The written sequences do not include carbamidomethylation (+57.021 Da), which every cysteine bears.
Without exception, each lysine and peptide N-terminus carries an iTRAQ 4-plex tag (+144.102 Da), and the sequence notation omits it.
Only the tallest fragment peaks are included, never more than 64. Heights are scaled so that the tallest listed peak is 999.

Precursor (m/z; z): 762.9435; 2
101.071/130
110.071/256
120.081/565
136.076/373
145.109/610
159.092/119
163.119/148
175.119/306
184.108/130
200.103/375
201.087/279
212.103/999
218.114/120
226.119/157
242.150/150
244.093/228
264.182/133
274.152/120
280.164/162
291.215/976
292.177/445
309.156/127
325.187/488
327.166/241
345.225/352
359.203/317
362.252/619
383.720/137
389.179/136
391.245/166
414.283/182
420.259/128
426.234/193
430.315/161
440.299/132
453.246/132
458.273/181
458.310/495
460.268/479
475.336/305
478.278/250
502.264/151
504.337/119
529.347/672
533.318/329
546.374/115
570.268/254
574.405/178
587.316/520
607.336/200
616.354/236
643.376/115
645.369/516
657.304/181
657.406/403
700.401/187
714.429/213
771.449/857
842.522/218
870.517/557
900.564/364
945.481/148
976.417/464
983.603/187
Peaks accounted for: imm. Q at 101.071, intact tag at 145.109, y2-H2O at 200.103, y2-NH3 at 201.087, y2 at 218.114, internal-LPN at 325.187, b2 at 345.225, a3 at 430.315, b3-H2O at 440.299, internal-PNIQ at 453.246, b3 at 458.310, b4 at 529.347, b5 at 657.406, b6 at 714.429, b7 at 771.449, a8 at 842.522, b8 at 870.517, b9 at 983.603
Candidate: VTIAQGGVLPNIQA
Estimated probability: 0.99
Modified residues: only the fixed ones
Calculated monoisotopic mass: 1523.8793 Da
Intensity explained: 33%
Backbone bonds with an ion: 9 of 13
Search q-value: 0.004
Observed mass: 1523.872 Da

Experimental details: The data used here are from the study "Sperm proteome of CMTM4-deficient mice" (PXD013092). In terms of species, the sample is from Mus musculus. Enzyme: trypsin. Mass spectrometer used: Q Exactive.